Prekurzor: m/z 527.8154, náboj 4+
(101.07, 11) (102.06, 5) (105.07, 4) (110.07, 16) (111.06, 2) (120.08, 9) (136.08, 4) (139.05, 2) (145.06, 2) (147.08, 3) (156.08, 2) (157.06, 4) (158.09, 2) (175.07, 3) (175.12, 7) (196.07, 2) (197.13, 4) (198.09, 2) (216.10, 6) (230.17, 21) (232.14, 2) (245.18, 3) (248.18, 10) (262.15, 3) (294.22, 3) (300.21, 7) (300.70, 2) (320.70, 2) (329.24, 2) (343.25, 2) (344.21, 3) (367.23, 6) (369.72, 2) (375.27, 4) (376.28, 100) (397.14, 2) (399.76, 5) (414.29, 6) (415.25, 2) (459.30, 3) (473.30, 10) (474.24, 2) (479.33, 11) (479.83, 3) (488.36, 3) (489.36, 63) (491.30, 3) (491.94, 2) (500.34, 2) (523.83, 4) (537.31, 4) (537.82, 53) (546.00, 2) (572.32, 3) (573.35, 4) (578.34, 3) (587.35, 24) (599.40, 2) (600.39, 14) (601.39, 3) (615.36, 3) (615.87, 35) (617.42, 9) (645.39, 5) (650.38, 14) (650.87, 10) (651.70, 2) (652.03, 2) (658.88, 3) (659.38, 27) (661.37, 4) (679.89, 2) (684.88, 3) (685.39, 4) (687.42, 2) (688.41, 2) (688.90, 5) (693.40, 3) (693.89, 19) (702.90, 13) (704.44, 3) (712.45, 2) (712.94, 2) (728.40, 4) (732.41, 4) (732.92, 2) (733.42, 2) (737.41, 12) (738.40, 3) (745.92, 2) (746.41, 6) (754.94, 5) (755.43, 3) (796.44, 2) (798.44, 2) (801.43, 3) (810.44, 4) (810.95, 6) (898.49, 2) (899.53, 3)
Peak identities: imm Q (101.07), imm E (102.06), imm F (120.08), internal GS (145.06), internal SS-CO (147.08), internal SS-H2O (157.06), internal SS (175.07), internal SQ-H2O (198.09), internal SQ (216.10), whole tag (230.17), y2^2 (245.18), b1^2 (294.22), y3-NH3^2 (300.70), y4-NH3^2 (344.21), y1 (376.28), b3^2 (399.76), b4^2 (473.30), y2 (489.36), b5^2 (537.82), b6-H2O^2 (578.34), b6^2 (587.35), y3-NH3 (600.39), b7^2 (615.87), y3 (617.42), b8-H2O^2 (650.38), b8-NH3^2 (650.87), b8^2 (659.38), y4-NH3 (687.42), b9-H2O^2 (693.89), b9^2 (702.90), y4 (704.44), b10-H2O^2 (737.41), b10^2 (746.41), b11-H2O^2 (801.43), b11^2 (810.44)
Candidates, best first:
- [+229.1629]-K[+229.1629]PNFEVGSSSQLK[+229.1629] [near certain, 99%]
Modified residues: a TMT 6/10/11-plex tag on the N-terminus, a TMT 6/10/11-plex tag on K1 and a TMT 6/10/11-plex tag on K13
Formula: C86[13C]12H161N20[15N]3O27
Calculated mass: 2107.2246 Da
Bond coverage: 11 of 12
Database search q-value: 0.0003
Protein: Anamorsin (Ciapin1, Q5XID1)
Residues: 163-175
Protein's organism: Rattus norvegicus
Observed mass: 2107.232 Da
Order taken from the database: P2-N3

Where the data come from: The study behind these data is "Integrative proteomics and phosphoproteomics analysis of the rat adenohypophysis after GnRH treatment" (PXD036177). The sample is from Rattus norvegicus. Proteins were cut into peptides with trypsin. The peptide ions were fragmented by HCD; the mass spectrometer was Q Exactive HF.